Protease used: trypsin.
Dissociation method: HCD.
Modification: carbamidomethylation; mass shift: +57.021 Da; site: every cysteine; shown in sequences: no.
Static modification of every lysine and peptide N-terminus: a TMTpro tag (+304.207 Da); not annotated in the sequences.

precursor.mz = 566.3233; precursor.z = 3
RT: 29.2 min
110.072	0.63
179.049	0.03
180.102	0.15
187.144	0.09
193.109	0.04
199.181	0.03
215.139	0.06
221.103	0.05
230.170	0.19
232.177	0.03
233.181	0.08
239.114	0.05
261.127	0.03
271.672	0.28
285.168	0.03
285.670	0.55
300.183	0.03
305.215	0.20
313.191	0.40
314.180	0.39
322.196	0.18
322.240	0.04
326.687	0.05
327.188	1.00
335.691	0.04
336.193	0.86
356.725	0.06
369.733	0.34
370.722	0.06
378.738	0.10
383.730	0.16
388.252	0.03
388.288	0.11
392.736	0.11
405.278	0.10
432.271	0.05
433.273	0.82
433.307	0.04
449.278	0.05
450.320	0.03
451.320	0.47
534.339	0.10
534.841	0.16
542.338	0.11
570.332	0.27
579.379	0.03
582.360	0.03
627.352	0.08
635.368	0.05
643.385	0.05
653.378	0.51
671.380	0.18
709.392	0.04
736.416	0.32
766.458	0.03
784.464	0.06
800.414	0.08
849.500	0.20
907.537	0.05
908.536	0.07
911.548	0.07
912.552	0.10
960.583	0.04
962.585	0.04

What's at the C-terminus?
Lysine (K).

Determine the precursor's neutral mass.
Multiplying (m/z − 1.00728) by 3 gives a neutral mass of 1695.948 Da.

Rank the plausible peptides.
QHTILM(ox)SDK - 0.99

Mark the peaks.
  336.193 b3++
  433.273 b1
  110.072 immonium H
  285.670 b2++
  653.378 y3
  451.320 y1
  736.416 y4-CH4SO
  570.332 b2
  305.215 tag ion
  849.500 y5-CH4SO
  671.380 b3
  383.730 b4-H2O++
  542.338 a2
  392.736 b4++
  405.278 a1
  187.144 TI-CO internal
  800.414 y4
  215.139 TI internal
  784.464 b4
  643.385 a3
  449.278 b5++
  239.114 HT internal
  221.103 HT-H2O internal
  635.368 y3-H2O
  962.585 y6-CH4SO
  433.307 y1-H2O
  766.458 b4-H2O
  261.127 LM(ox) internal

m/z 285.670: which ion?
The ion b2++ gives the peak at m/z 285.670; it corresponds to the first 2 residues (QH), charge 2+.

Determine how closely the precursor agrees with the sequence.
Compared with the calculated m/z (566.3231), the error amounts to +0.3 ppm.

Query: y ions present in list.
y1, y3 and y4.